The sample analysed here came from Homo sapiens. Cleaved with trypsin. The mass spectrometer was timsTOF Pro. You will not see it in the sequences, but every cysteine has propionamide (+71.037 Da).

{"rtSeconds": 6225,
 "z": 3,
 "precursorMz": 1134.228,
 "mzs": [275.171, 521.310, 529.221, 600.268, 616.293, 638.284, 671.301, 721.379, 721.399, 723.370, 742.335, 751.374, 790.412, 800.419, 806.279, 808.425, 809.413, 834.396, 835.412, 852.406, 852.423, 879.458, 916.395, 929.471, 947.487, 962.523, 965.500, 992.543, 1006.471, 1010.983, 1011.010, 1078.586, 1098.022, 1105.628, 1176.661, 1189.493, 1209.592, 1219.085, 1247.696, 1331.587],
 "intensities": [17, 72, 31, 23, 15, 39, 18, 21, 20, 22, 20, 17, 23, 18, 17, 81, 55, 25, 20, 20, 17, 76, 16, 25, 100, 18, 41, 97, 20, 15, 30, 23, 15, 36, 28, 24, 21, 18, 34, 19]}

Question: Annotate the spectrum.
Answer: 275.17 is y2+ +QK, 521.31 is y4+ +FV, 721.38 is y6+ +EA, 808.43 is y7+ +S, 879.46 is y8+ +A, 992.54 is y9+ +L, 1105.63 is y10+ +I, 1176.66 is y11+ +A, 1247.70 is y12+ +A, 1011.01 is y20++, 1098.02 is y21++ +C, 638.28 is b5+, 751.37 is b6+ +L, 852.41 is b7+ +T, 965.50 is b8+ +I, 1078.59 is b9+ +L, 790.41 is y7-H2O+, 1209.59 is y23-H2O++, 834.40 is b7-H2O+, 947.49 is b8-H2O+, 723.37 is a6+

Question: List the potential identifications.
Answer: EVFDFLTILQCCPTSDGAAAAILASEAFVQK
P(correct): 99%
Could also be: nothing close

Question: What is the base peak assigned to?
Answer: Identity of m/z 947.487: b8-H2O+ - the first 8 residues (EVFDFLTI), charge 1+ after loss of water.

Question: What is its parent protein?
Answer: Sterol carrier protein 2 (SCP2, P22307), residues 214 to 244.

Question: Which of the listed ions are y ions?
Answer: y2, y4, y6, y7, y8, y9, y10, y11, y12, y20 and y21.